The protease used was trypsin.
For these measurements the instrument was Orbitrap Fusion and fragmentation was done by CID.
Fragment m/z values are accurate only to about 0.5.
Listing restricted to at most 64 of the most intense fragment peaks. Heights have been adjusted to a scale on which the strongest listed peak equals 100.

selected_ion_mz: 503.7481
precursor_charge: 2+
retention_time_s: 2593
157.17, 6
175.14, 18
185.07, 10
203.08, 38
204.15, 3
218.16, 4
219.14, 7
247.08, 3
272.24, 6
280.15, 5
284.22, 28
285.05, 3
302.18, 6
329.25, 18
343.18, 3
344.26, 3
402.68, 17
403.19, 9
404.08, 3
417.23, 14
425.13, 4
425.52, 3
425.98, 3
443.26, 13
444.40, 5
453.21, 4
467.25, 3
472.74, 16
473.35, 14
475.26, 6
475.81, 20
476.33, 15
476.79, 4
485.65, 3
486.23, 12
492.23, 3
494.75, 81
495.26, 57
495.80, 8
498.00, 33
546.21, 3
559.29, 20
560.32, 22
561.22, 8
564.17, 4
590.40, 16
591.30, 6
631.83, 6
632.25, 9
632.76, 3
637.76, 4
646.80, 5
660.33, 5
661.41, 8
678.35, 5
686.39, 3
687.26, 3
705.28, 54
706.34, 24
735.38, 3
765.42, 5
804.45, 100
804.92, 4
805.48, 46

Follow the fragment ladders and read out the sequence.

Precursor (2+) at m/z 503.7481: neutral mass 1005.482 Da.

Stepping through the y ions from the C-terminus, beginning from water plus a proton (19.018):
y2 272.24: +253.22 = tentatively P + R, order unknown
y3 329.25: +57.01 = G
y4 443.26: +114.01 = N
y5 590.40: +147.14 = F
y6 705.28: +114.88 = D
y7 804.45: +99.17 = V
From the end of the y ladder to the whole peptide (MH+): 202.04 = tentatively A + M, or D + S, or T + T, order unknown

From the N-terminus, the b series, with one proton (1.007) as its origin:
b2 203.08: +202.07 = tentatively A + M, or D + S, or T + T, order unknown
b3 302.18: +99.10 = V
b4 417.23: +115.05 = D
b6 678.35: +261.12 = tentatively C(+57.02) + T, or F + N, or M(+15.99) + N, order unknown
b7 735.38: +57.03 = G
Remaining mass between the last b ion and MH+ - H2O: 253.10 = tentatively P + R, order unknown

Putting the steps together: [202.07]VDFNG[253.22]. This is not a full sequence.

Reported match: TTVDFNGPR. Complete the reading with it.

202.07: TT, 202.095 by calculation
253.22: PR, 253.154 by calculation
Peptide mass: 1005.488 Da (calculated).

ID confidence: near certain, 99%
Assignments:
157.17 → y1-H2O
175.14 → y1 or a2
185.07 → b2-H2O
203.08 → b2
272.24 → y2
284.22 → b3-H2O
302.18 → b3
329.25 → y3
402.68 → y7(2+)
417.23 → b4
443.26 → y4
444.40 → y4+i
453.21 → y8(2+)
494.75 → prec-H2O(2+)
546.21 → b5-H2O
590.40 → y5
591.30 → y5+i
660.33 → b6-H2O
678.35 → b6
705.28 → y6
706.34 → y6+i
735.38 → b7
804.45 → y7